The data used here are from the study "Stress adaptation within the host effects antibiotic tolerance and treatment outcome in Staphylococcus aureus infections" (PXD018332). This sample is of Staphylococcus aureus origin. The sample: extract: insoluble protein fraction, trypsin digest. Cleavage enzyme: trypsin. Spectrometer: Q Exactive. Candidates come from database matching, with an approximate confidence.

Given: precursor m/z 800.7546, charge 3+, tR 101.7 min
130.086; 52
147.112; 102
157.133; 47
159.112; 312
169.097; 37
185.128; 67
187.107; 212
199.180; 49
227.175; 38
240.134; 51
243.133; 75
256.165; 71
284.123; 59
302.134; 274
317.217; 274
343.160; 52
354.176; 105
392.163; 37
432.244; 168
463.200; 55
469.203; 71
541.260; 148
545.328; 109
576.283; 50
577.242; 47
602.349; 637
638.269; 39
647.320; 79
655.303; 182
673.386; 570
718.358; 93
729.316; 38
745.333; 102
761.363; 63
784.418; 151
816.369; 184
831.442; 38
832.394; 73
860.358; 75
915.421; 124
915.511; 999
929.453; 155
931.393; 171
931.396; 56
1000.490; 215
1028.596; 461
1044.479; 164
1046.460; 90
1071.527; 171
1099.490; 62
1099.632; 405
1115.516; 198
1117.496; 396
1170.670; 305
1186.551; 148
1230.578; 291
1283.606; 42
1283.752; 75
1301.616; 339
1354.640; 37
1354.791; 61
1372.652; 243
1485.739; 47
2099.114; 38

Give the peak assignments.
147.112 [y1+] | 317.217 [y3+] | 159.112 [y3++] | 432.244 [y4+] | 545.328 [y5+] | 602.349 [y6+] | 673.386 [y7+] | 915.511 [y9+] | 1028.596 [y10+] | 1099.632 [y11+] | 1170.670 [y12+] | 1283.752 [y13+] | 1354.791 [y14+] | 2099.114 [y21+] | 187.107 [b2+] | 302.134 [b3+] | 541.260 [b6+] | 655.303 [b7+] | 915.421 [b9+] | 1046.460 [b10+] | 1117.496 [b11+] | 1230.578 [b12+] | 1301.616 [b13+] | 1372.652 [b14+] | 1485.739 [b15+] | 130.086 [y1-NH3+] | 784.418 [y8-H2O+] | 169.097 [b2-H2O+] | 284.123 [b3-H2O+] | 1099.490 [b11-H2O+] | 1283.606 [b13-H2O+] | 1354.640 [b14-H2O+] | 157.133 [int AL-CO] | 185.128 [int AL] | 199.180 [int IL-CO] | 227.175 [int IL] | 240.134 [int PAA] | 243.133 [int LE] | 256.165 [int ALA] | 343.160 [int GLDG] | 354.176 [int PAAN] | 392.163 [int PYM] | 463.200 [int PYMA] | 576.283 [int PYMAL] | 647.320 [int PYMALA]

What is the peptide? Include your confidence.
SVDPAANPYMALAAILEAGLDGIK (confidence 99%)

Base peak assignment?
Peak m/z 915.511 -> y9+: the last 9 residues (LEAGLDGIK), charge 1+.

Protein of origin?
Glutamine synthetase (glnA, P0A040), residues 338 to 361 (shared; other genes: 1).

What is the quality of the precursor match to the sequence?
Calc. m/z 800.7542, error +0.6 ppm.